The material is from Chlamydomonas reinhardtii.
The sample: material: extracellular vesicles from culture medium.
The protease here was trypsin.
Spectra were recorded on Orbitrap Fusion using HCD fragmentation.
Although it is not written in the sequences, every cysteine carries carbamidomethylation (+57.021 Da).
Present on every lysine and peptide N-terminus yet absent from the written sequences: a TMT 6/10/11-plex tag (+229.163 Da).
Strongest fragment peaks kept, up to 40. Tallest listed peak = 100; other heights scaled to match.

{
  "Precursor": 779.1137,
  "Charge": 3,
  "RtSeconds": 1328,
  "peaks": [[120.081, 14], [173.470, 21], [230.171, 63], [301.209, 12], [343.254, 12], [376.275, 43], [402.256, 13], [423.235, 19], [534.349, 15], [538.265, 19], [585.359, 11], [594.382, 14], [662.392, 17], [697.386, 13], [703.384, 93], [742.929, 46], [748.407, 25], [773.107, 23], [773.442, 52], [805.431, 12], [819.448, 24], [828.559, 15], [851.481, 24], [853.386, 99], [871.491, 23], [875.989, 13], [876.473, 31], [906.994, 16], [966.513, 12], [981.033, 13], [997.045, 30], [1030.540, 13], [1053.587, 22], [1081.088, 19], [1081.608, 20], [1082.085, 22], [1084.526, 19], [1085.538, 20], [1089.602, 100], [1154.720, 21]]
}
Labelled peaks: 120.081 = imm(F) | 230.171 = tag ion | 343.254 = b1 | 376.275 = y1 | 585.359 = b3 | 594.382 = y3 | 662.392 = y7 2+ | 742.929 = b9 2+ | 773.107 = precursor-H2O 3+ | 773.442 = precursor-NH3 3+ | 819.448 = y10 2+ | 851.481 = y5 | 871.491 = b11 2+ | 875.989 = y11 2+ | 906.994 = b12 2+ | 966.513 = y6 | 997.045 = y13 2+
Top hit: LNQINAEKDQEAFK
Estimated confidence: secure, 99%
Not ruled out: none
Intensity explained: 40% | Bonds covered: 9 of 13 | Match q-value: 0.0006 | Source protein: Calcium-transporting ATPase (CHLRE_02g145100v5, A0A2K3E3U6) | Residues: 29-42 | Protein's organism: Chlamydomonas reinhardtii | Specificity: one end was not made by the enzyme